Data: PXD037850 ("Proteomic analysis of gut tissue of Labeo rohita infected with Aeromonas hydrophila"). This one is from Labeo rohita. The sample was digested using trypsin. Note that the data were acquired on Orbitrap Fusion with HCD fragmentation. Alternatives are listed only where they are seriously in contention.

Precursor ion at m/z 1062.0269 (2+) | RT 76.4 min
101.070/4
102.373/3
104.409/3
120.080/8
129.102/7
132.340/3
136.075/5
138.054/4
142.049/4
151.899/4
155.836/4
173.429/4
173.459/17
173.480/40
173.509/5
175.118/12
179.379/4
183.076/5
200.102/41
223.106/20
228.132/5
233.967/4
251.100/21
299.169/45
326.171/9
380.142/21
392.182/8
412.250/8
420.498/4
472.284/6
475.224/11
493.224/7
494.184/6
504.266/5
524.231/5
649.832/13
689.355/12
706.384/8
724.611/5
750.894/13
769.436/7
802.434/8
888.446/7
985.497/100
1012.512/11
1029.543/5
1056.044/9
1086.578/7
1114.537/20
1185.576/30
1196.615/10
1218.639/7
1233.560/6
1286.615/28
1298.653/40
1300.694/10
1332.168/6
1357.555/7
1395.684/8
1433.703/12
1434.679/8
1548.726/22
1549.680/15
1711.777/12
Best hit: AQVLYDFTAEPGNNELSVR
Assignment confidence: 99%
Theoretical neutral mass: 2122.0331 Da | Explained intensity: 46% | Cleavages seen: 11 of 18 | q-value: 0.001 | Protein match: Sorting nexin (H4Q32_015086, A0ABQ8LQQ1) | Protein positions: 13-31 | Organism: Labeo rohita | Neutral mass: 2122.039 Da | Peptide ends: one end was not made by the enzyme
Ions assigned:
- y(1), 175.118
- y(8), 888.446
- y(9), 985.497
- y(10), 1114.537
- y(11), 1185.576
- y(12), 1286.615
- y(13), 1433.703
- y(14), 1548.726
- y(15), 1711.777
- b(2), 200.102
- b(3), 299.169
- b(4), 412.250
- b(2)-NH3, 183.076
- internal QV, 228.132
- internal LYD, 392.182
- Q immonium, 101.070
- F immonium, 120.080
- Y immonium, 136.075